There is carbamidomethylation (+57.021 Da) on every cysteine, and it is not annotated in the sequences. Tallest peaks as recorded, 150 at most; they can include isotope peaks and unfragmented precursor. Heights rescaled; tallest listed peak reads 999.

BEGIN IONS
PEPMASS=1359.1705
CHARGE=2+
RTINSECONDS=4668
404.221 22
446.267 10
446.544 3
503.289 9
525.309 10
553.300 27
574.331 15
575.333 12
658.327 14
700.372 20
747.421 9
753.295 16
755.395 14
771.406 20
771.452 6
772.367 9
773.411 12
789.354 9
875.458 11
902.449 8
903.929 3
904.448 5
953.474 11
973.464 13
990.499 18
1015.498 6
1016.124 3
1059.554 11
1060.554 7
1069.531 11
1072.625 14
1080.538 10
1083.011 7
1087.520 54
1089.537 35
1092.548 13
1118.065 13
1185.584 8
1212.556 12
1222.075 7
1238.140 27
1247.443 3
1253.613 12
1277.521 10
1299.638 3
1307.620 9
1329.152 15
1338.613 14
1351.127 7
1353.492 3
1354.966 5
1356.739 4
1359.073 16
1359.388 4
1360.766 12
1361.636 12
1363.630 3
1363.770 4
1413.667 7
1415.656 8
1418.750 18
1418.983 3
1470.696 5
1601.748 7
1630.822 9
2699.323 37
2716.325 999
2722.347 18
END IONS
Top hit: ENPIVFAMANPNPEIDYNLAVQTR isolated at M+1 - 0.85
Mods: none | Chemical formula: C120H186N32O38S | Monoisotopic mass: 2715.3327 Da | Matched intensity: 13% | Measured neutral mass: 2716.326 Da (M+1 peak)
Peak assignments: 1087.52 is b10, 553.30 is b5, 404.22 is y3, 700.37 is b6, 771.41 is b7, 1418.75 is y12, 574.33 is y5, 973.46 is b9, 575.33 is y5 13C, 1069.53 is b10-H2O, 503.29 is y4, 902.45 is b8

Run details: The specimen is from Flavobacterium johnsoniae. Conditions of this sample: medium: CYE medium. Cleaved with trypsin. The measurements were made on timsTOF Pro.